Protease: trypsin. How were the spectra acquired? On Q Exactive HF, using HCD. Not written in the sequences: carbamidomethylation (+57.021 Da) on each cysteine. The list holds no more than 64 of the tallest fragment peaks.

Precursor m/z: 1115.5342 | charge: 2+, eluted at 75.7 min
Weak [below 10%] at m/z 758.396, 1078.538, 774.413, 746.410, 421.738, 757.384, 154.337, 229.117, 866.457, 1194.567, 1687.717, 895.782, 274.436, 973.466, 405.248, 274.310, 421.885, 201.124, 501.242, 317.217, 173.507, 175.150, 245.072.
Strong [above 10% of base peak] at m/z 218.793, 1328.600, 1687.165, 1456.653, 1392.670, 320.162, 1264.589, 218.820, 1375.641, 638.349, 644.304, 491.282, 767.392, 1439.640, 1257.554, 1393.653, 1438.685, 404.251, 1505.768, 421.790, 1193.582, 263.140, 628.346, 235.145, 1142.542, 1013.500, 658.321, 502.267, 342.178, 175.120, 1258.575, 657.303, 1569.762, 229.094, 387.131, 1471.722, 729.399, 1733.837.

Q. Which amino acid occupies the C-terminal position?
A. K, that is, lysine.

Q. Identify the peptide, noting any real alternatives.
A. VYGLNNIQADEM[+15.9949]VEFSSGLK - high, 99%

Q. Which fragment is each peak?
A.
internal-VE-CO: 201.124
internal-NN: 229.094
internal-VE: 229.117
a2: 235.145
b2: 263.140
y3: 317.217
b3: 320.162
internal-LNN: 342.178
y4: 404.251
y5: 491.282
y6: 638.349
b6-NH3: 644.304
b7-NH3: 757.384
y7: 767.392
b7: 774.413
y8: 866.457
y9: 1013.500
y10-CH4SO: 1078.538
y10: 1142.542
y11: 1257.554
y12: 1328.600
y13-CH4SO: 1392.670
y13-NH3: 1439.640
y13: 1456.653
y14: 1569.762
y16-CH4SO: 1733.837

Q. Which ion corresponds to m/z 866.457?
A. m/z 866.457 represents y8, namely the last 8 residues (VEFSSGLK), charge 1+.

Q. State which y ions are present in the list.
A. y3, y4, y5, y6, y7, y8, y9, y10, y11, y12, y13 and y14.

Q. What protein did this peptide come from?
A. ATP synthase subunit alpha, mitochondrial (blw, P35381), residues 83 to 102.